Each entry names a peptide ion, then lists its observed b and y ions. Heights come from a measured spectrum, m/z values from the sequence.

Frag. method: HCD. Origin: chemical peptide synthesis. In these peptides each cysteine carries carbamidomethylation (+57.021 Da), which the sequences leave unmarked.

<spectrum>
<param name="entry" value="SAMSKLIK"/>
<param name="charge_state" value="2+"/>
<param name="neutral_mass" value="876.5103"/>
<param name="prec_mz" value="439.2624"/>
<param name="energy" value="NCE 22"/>
<masses>147.113 159.076 260.197 290.117 360.228 373.281 377.149 395.746 501.376 505.244 588.408 618.328 719.448 731.412 790.486</masses>
<heights>27 46 7 5 68 5 3 30 5 4 47 13 100 25 3</heights>
<label>"y1+" "b2+" "y2+" "b3+" "y6++" "y3+" "b4+" "y7++" "y4+" "b5+" "y5+" "b6+" "y6+" "b7+" "y7+"</label>
</spectrum>

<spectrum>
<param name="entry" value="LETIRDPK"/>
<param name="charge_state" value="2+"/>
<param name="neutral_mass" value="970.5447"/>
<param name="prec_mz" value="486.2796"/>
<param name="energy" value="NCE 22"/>
<masses>147.113 243.134 244.166 728.394</masses>
<heights>1 2 96 100</heights>
<label>"y1+" "b2+" "y2+" "b6+"</label>
</spectrum>

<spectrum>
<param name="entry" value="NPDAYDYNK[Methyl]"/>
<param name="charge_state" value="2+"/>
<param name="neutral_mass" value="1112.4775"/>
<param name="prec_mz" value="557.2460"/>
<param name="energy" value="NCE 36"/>
<masses>161.128 212.103 275.171 327.130 398.167 438.235 500.225 553.262 716.325 787.362 902.389 999.442</masses>
<heights>28 20 35 6 4 91 16 100 65 75 70 4</heights>
<label>"y1+" "b2+" "y2+" "b3+" "b4+" "y3+" "y8++" "y4+" "y5+" "y6+" "y7+" "y8+"</label>
</spectrum>

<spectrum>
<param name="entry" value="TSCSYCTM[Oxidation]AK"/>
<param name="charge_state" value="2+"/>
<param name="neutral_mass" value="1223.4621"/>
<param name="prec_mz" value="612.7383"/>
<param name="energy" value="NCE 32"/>
<masses>147.113 189.087 218.150 365.185 466.233 518.698 626.264 789.327 876.359 1036.390 1123.422</masses>
<heights>16 43 13 14 30 45 57 66 100 51 10</heights>
<label>"y1+" "b2+" "y2+" "y3+" "y4+" "y8++" "y5+" "y6+" "y7+" "y8+" "y9+"</label>
</spectrum>

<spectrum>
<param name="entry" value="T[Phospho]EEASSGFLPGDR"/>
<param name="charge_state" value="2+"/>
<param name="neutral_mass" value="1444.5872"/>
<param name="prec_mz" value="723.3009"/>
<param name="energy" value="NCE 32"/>
<masses>175.119 311.064 347.167 440.106 444.220 557.304 704.373 761.394 848.426 935.458 1006.495 1135.538 1264.580</masses>
<heights>15 3 4 7 97 27 16 42 49 68 100 20 12</heights>
<label>"y1+" "b2+" "y3+" "b3+" "y4+" "y5+" "y6+" "y7+" "y8+" "y9+" "y10+" "y11+" "y12+"</label>
</spectrum>

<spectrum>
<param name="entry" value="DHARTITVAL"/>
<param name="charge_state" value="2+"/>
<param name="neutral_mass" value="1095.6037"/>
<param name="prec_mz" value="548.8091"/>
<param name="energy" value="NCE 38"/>
<masses>132.102 203.139 253.093 291.143 324.130 347.685 398.209 447.743 480.231 483.262 581.279 694.363 773.488 795.411 844.525 894.479 965.516</masses>
<heights>82 61 58 28 8 36 78 10 13 1 26 33 4 100 25 45 17</heights>
<label>"y1+" "y2+" "b2+" "b5++" "b3+" "b6++" "b7++" "b8++" "b4+" "b9++" "b5+" "b6+" "y7+" "b7+" "y8+" "b8+" "b9+"</label>
</spectrum>

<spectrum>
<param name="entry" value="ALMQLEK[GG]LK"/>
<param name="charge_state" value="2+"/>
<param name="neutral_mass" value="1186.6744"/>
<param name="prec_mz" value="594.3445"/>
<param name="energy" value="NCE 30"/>
<masses>147.113 185.128 260.197 316.169 436.764 444.228 557.312 558.826 631.377 686.354 744.461 872.520 928.492 1003.560 1041.576</masses>
<heights>14 56 8 10 7 10 7 7 53 2 100 62 2 77 3</heights>
<label>"y1+" "b2+" "y2+" "b3+" "y6++" "b4+" "b5+" "y8++" "y4+" "b6+" "y5+" "y6+" "b7+" "y7+" "b8+"</label>
</spectrum>